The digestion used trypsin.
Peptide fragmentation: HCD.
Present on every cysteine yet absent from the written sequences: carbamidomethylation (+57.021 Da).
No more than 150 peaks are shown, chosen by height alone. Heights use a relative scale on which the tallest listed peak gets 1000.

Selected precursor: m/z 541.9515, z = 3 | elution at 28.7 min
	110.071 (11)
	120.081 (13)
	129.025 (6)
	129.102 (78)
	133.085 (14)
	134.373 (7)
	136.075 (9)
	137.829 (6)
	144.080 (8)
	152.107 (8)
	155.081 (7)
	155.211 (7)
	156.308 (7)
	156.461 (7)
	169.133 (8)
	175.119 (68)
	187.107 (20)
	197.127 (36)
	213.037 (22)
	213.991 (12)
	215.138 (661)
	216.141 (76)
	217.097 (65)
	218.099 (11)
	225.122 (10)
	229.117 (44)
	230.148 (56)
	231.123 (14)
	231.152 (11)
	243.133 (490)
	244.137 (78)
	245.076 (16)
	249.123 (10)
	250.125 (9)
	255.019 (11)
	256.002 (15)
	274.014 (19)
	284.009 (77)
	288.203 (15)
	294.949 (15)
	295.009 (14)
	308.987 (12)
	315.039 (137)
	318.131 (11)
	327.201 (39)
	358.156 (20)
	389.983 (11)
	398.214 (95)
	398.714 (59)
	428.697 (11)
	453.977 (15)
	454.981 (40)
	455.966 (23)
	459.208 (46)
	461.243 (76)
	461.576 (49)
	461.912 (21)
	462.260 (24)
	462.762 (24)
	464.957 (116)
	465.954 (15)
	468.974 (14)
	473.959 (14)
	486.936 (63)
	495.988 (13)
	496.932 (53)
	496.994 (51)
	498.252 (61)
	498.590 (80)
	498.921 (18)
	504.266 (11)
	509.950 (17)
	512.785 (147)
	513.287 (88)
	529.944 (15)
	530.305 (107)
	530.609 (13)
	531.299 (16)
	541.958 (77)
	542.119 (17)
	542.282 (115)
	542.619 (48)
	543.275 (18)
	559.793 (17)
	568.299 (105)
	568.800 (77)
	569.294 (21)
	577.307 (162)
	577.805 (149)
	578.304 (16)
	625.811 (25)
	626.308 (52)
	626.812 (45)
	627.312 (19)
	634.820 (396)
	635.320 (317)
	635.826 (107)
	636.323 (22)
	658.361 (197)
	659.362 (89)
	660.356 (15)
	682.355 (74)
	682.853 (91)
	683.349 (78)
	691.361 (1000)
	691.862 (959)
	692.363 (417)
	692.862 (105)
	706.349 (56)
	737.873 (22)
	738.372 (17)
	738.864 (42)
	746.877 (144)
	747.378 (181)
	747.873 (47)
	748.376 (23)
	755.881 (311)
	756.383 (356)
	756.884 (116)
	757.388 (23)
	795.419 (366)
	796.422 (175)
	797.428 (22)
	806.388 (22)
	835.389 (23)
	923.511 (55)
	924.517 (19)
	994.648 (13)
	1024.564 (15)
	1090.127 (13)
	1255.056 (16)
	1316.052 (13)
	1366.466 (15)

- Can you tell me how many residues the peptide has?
  Number of residues: 13.

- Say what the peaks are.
  110.071 (immonium H), 175.119 (y1), 215.138 (a2), 216.141 (a2 iso1), 225.122 (b2-H2O), 229.117 (internal LD), 230.148 (internal TK), 231.152 (internal TK iso1), 243.133 (b2), 244.137 (b2 iso1), 245.076 (internal DE), 288.203 (y2), 398.214 (y6²⁺), 398.714 (y6²⁺ iso1), 459.208 (internal LDET), 461.243 (y11³⁺), 461.576 (y11³⁺ iso1), 461.912 (y11³⁺ iso2), 462.260 (y7²⁺), 462.762 (y7²⁺ iso1), 512.785 (y8²⁺), 513.287 (y8²⁺ iso1), 530.305 (y4), 568.299 (y9-H2O²⁺), 568.800 (y9-H2O²⁺ iso1), 577.307 (y9²⁺), 577.805 (y9²⁺ iso1), 578.304 (y9²⁺ iso2), 625.811 (y10-H2O²⁺), 626.308 (y10-NH3²⁺), 626.812 (y10-NH3²⁺ iso1), 627.312 (y10-NH3²⁺ iso2), 634.820 (y10²⁺), 635.320 (y10²⁺ iso1), 635.826 (y10²⁺ iso2), 636.323 (y10²⁺ iso3), 658.361 (y5), 659.362 (y5 iso1), 682.355 (y11-H2O²⁺), 682.853 (y11-NH3²⁺), 683.349 (y11-NH3²⁺ iso1), 691.361 (y11²⁺), 691.862 (y11²⁺ iso1), 692.363 (y11²⁺ iso2), 692.862 (y11²⁺ iso3), 746.877 (y12-H2O²⁺), 747.378 (y12-H2O²⁺ iso1), 747.873 (y12-H2O²⁺ iso2), 748.376 (y12-H2O²⁺ iso3), 755.881 (y12²⁺), 756.383 (y12²⁺ iso1), 756.884 (y12²⁺ iso2), 757.388 (y12²⁺ iso3), 795.419 (y6), 796.422 (y6 iso1), 797.428 (y6 iso2), 923.511 (y7), 924.517 (y7 iso1), 1024.564 (y8)

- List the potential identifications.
  LELDETKHQNQLR
Posterior probability: 99%